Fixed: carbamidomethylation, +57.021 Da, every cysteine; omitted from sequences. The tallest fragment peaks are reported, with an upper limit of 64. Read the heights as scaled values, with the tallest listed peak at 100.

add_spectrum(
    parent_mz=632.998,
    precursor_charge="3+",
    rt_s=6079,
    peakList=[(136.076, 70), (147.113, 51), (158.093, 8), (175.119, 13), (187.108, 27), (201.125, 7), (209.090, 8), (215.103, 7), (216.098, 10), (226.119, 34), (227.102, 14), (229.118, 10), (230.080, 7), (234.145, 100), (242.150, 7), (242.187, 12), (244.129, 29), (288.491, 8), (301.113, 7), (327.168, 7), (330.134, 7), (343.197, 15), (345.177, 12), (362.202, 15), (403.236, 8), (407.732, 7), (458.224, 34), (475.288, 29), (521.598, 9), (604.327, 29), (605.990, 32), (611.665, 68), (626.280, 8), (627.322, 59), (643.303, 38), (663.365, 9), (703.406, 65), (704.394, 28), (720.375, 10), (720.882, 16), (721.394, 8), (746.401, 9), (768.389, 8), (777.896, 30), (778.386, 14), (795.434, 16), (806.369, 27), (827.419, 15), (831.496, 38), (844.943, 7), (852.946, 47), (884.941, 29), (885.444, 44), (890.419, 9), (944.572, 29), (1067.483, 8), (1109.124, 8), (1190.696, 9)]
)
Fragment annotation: 234.15 = y(2) | 136.08 = imm. Y | 611.67 = precursor-CH4SO(3+) | 703.41 = y(6) | 627.32 = precursor-NH3(3+) | 147.11 = y(1) | 852.95 = y(15)-CH4SO(2+) | 885.44 = y(15)(2+) M+1 | 831.50 = y(7) | 643.30 = b(6) | 226.12 = b(2)-H2O | 458.22 = b(4) | 777.90 = y(13)(2+) | 944.57 = y(8) | 475.29 = y(4) | 604.33 = y(5) | 244.13 = b(2) | 884.94 = y(15)(2+) | 187.11 = int(DV-CO) | 806.37 = b(7) | 720.88 = y(12)(2+) M+1 | 795.43 = y(14)-CH4SO(2+) | 343.20 = b(3) | 827.42 = y(14)(2+) | 362.20 = y(3) | 227.10 = b(2)-NH3 | 345.18 = y(3)-NH3 | 242.19 = int(IK) | 720.38 = y(12)(2+) | 216.10 = int(QS) | 229.12 = int(VE) | 663.37 = y(11)(2+) | 626.28 = b(6)-NH3 | 768.39 = b(13)(2+) | 242.15 = int(LQ) | 407.73 = y(7)-NH3(2+) | 201.13 = int(VE-CO) | 215.10 = int(DV) | 301.11 = int(DNA)
Match: KDVDNAYM[Oxidation]IKVELQSK [confident]
Formula: C82H137N21O28S
Theoretical neutral mass: 1895.9663 Da
Matched intensity: 84%
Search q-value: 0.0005
Protein's organism: Homo sapiens
Measured neutral mass: 1895.972 Da

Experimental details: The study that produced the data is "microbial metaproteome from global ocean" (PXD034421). Organism(s): Escherichia coli. Marine planktonic community metaproteomes were collected from the Pacific, Atlantic and Southern Ocean across depths and three size fractions. The design compares size fractions and depth layers of the water column. The sample: material: seawater plankton. The protease here was trypsin. Source instrument: Q Exactive.